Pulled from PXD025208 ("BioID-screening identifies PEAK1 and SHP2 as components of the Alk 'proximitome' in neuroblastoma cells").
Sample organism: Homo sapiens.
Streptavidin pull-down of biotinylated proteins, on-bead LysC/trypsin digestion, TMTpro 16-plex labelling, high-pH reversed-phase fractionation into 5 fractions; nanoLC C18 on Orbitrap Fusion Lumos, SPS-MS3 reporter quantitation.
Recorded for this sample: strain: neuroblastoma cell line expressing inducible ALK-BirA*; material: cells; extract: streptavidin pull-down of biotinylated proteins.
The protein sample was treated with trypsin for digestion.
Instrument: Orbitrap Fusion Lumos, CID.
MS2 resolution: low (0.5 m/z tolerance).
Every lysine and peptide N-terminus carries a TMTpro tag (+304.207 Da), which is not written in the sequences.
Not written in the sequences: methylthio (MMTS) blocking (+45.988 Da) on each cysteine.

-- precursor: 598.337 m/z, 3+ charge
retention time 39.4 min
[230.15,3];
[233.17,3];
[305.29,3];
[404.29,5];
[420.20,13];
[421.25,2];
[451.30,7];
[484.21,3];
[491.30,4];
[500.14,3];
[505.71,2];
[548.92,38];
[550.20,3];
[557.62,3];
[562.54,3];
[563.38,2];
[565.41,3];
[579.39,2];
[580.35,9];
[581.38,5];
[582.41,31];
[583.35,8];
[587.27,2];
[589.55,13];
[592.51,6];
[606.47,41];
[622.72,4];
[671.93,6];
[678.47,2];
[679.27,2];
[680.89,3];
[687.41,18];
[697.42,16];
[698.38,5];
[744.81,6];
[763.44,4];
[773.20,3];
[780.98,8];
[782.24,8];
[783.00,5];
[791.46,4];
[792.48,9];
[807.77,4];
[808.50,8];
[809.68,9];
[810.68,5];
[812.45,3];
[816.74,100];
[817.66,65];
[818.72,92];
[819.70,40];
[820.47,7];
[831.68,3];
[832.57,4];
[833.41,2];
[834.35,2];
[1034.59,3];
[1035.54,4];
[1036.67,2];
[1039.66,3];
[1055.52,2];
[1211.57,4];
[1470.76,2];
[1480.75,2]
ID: DEKDDMK
Certainty: 99%
Modifications: only the fixed ones
Calculated mass: 1791.9858 Da
Matched intensity: 29%
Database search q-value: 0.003
Source protein: Protein LLP homolog (LLPH, Q9BRT6)
Position in protein: 68-74
Taxon: Homo sapiens
Residues whose order the peaks leave open: E2-K3
Assigned peaks:
b1	420.20
b1 M+1	421.25
y1	451.30
b3++	491.30
b4++	548.92
y2-NH3	565.41
y2	582.41
y2 M+1	583.35
b5++	606.47
b6++	671.93
y6++	687.41
y3	697.42
y3 M+1	698.38
y4	812.45
b5	1211.57